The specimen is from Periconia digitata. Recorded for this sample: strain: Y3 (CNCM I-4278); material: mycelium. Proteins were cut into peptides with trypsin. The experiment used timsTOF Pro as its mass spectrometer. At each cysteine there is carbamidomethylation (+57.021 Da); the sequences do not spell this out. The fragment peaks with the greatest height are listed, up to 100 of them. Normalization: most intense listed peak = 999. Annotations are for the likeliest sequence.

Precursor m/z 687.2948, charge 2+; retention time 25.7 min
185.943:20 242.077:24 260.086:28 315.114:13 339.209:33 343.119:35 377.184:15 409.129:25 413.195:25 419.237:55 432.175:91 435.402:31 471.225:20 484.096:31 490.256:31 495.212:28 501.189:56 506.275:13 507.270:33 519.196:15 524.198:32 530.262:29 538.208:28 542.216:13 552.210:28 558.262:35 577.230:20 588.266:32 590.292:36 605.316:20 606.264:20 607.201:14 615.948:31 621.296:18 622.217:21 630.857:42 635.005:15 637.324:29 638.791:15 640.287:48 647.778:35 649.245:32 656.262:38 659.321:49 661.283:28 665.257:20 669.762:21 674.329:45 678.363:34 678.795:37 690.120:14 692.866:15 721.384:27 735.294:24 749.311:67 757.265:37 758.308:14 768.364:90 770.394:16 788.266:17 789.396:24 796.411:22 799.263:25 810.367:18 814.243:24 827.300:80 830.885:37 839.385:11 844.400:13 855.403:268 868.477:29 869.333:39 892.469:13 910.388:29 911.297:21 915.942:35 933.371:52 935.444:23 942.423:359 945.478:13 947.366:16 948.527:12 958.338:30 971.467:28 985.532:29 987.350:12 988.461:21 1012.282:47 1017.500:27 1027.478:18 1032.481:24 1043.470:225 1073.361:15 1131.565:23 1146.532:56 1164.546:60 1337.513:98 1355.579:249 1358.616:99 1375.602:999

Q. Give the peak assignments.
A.
ion	m/z
y3 +PFR	419.237
y4 +S	506.275
y5 +D	621.296
y6 +F	768.364
y7 +S	855.403
y8 +S	942.423
y9 +T	1043.470
b3 +GSD	260.086
b5 +AT	432.175
b6 +S	519.196
y11-H2O²⁺	606.264
b3-H2O	242.077
b6-H2O	501.189
b8-H2O	735.294
parent-NH3²⁺	678.795

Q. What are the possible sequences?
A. GSDATSSFDSPFR - 99%

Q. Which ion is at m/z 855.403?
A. The signal at m/z 855.403 is annotated y7: the last 7 residues (SFDSPFR), charge 1+.

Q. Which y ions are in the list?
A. y3, y4, y5, y6, y7, y8 and y9.

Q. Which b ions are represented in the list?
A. b3, b5 and b6.

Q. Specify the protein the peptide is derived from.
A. Cytochrome b-c1 complex subunit Rieske, mitochondrial (PDIGIT_LOCUS1940, A0A9W4U4J9), residues 37 to 49.